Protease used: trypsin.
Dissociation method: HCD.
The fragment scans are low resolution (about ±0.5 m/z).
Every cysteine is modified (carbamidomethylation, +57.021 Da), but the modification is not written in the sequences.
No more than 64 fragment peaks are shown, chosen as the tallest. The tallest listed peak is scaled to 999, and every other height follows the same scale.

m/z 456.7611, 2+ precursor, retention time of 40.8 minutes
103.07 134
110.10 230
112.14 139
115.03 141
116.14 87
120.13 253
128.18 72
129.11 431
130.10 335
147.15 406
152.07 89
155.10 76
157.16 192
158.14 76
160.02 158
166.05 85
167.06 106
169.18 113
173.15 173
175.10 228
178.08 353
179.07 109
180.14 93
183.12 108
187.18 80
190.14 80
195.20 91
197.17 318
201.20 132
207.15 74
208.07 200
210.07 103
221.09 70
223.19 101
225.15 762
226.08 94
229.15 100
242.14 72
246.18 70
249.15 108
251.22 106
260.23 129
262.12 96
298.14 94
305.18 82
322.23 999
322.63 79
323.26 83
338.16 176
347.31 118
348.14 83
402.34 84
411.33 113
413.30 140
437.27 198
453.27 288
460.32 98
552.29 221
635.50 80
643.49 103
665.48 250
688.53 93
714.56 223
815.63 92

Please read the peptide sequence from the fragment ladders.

Precursor (2+) at m/z 456.7611: neutral mass 911.508 Da.

Starting from water plus a proton (19.018), the y series reads from the C-terminus:
y1 147.15: +128.13 = K/Q
y2 260.23: +113.08 = L/I
y3 347.31: +87.08 = S
y4 460.32: +113.01 = L/I
y6 688.53: +228.21 = a gap that may be D + L/I, or E + V, or M + P, or N + N (this step gives no order)
What remains between the final y ion and the whole peptide (MH+)? 223.98 = a gap that may be H + S (this step gives no order)

b fragments, read from the N-terminus, starting with one proton (1.007):
b2 225.15: +224.14 = a gap that may be H + S (this step gives no order)
b3 338.16: +113.01 = L/I
b4 453.27: +115.11 = D

So far the sequence reads <224.14>LDLSL(K/Q), with masses in place of the unread parts. Mass does not tell L from I, so L stands for either.

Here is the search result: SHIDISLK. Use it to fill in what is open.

SH accounts for the 224.14 gap (calc. 224.091).
Its calculated mass is 911.508 Da, and the precursor gives 911.508.

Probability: 99%
Explained peaks: 110.10 = immonium H | 129.11 = y1-H2O | 147.15 = y1 | 197.17 = a2 | 207.15 = b2-H2O | 225.15 = b2 | 242.14 = y2-H2O | 260.23 = y2 | 338.16 = b3 | 347.31 = y3 | 413.30 = y7^2 | 453.27 = b4 | 460.32 = y4 | 688.53 = y6